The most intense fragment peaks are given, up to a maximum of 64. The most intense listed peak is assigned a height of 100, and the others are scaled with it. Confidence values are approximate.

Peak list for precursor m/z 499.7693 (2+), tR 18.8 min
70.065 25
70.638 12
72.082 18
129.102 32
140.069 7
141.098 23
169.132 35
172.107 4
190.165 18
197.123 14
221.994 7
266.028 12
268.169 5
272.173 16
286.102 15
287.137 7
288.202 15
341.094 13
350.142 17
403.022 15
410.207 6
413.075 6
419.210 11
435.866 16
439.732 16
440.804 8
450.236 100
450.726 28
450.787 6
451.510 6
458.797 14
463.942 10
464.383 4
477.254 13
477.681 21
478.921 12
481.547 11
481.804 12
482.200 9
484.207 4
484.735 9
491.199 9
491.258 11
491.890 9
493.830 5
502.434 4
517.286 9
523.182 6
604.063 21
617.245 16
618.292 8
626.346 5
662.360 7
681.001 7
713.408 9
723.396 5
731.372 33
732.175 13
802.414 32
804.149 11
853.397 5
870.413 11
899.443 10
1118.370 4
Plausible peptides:
1. VPALNNNEK: very likely, 95%
Elemental formula: C42H71N13O15 | Calculated mass: 997.5193 Da | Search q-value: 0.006 | Source protein: Protein E6 (L484_015064, W9SHQ7) | Order taken from the database: E8-K9
Labelled peaks:
- 70.065: imm(P)
- 72.082: imm(V)
- 129.102: y1-H2O
- 169.132: a2
- 268.169: b3
- 450.236: y8++
- 491.258: prec-NH3++
- 618.292: y5
- 723.396: b7
- 731.372: y6
- 802.414: y7

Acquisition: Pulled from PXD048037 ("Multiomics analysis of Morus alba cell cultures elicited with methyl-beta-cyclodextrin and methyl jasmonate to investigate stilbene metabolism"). Sample: Morus alba. Morus alba cell suspension cultures were elicited with methyl-beta-cyclodextrin plus methyl jasmonate to study stilbene biosynthesis. Elicited and control cultures were sampled over a time course, and label-free proteomics was run at 24, 48 and 72 hours alongside RNA-seq used to reannotate the genome. Proteolysis was carried out with trypsin. Instrument: 6550 iFunnel Q-TOF LC/MS; fragmentation: CID.